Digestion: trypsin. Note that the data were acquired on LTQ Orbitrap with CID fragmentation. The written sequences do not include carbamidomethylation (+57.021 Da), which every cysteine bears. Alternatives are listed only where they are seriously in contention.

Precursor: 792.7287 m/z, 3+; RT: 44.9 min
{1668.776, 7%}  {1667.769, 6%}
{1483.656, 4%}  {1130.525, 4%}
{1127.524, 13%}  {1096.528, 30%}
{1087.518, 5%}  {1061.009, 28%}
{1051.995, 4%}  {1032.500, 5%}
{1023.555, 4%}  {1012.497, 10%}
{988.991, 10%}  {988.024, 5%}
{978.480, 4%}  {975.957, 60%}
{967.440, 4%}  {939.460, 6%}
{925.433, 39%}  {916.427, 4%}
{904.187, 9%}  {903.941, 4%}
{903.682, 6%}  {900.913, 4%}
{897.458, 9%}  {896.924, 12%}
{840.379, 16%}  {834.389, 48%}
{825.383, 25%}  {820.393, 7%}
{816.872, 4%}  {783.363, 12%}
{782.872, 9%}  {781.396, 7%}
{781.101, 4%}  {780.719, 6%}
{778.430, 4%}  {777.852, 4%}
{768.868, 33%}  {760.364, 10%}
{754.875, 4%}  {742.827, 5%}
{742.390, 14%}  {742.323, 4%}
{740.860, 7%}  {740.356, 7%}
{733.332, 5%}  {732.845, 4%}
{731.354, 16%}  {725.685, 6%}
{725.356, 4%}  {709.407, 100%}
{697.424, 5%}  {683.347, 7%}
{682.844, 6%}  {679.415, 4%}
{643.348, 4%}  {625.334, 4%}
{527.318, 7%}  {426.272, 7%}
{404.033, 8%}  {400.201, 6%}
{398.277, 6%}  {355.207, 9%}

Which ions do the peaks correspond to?
  400.201 y3 +MLH
  709.407 y6 +PLV
  355.207 y6 2+
  1012.497 y9 +DGM
  1127.524 y10 +D
  782.872 y14 2+
  840.379 y15 2+ +D
  896.924 y16 2+ +L
  925.433 y17 2+ +G
  975.957 y18 2+ +T
  1032.500 y19 2+ +L
  1061.009 y20 2+ +G
  1096.528 y21 2+ +A
  426.272 b5
  527.318 b6 +T
  697.424 b8 +GL
  625.334 b13 2+
  682.844 b14 2+ +D
  740.356 b15 2+ +D
  768.868 b16 2+ +G
  1667.769 b17 +M
  834.389 b17 2+
  939.460 b19 2+ +PL
  988.991 b20 2+ +V
  916.427 y17-H2O 2+
  967.440 y18-NH3 2+
  1051.995 y20-H2O 2+
  1087.518 y21-H2O 2+
  679.415 b8-H2O
  731.354 b15-H2O 2+
  825.383 b17-H2O 2+
  398.277 a5
  683.347 b14 2+ M+1
  740.860 b15 2+ M+1
  1668.776 b17 M+1

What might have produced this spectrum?
ALAGLTGLDTHQADDGMPLVMLH
Estimated probability: 99%

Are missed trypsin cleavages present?
None were missed.

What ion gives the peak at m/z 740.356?
The peak at m/z 740.356 is b15 2+: the first 15 residues (ALAGLTGLDTHQADD), charge 2+.